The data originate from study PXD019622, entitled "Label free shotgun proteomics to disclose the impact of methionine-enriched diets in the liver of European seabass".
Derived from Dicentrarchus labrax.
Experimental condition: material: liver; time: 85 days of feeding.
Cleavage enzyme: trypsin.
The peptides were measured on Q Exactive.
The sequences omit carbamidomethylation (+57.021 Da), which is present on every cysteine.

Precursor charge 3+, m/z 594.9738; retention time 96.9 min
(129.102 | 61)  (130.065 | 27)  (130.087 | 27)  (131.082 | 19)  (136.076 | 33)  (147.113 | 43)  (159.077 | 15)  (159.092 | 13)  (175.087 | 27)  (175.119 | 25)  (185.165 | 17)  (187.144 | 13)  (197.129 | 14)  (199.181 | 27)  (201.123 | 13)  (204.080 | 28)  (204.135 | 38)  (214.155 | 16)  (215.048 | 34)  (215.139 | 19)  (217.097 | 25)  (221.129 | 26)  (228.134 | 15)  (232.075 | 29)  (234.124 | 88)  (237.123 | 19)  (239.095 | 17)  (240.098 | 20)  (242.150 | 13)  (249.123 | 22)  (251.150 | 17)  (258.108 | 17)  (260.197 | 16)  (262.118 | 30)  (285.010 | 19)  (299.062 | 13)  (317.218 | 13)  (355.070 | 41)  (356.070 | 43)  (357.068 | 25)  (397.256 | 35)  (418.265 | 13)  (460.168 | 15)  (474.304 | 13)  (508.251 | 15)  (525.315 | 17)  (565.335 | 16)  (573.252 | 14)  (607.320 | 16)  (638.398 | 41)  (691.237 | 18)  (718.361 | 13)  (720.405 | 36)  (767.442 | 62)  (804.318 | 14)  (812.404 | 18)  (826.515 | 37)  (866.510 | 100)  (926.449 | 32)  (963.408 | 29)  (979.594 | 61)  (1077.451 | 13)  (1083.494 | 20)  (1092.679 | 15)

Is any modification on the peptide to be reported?
No, nothing to report.

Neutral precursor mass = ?
1781.900 Da, found by subtracting 1.00728 from the m/z and multiplying the difference by 3.

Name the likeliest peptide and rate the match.
ACSDEQLLVELQHIK (0.99)

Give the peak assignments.
129.102 (y1-18), 130.087 (y1-17), 147.113 (y1), 204.080 (a2), 232.075 (b2), 260.197 (y2), 397.256 (y3), 460.168 (int(SDEQ)), 508.251 (int(ELQH)), 525.315 (y4), 638.398 (y5), 691.237 (b6), 767.442 (y6), 804.318 (b7), 866.510 (y7), 979.594 (y8), 1092.679 (y9)

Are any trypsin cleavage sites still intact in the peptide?
Missed cleavages: none.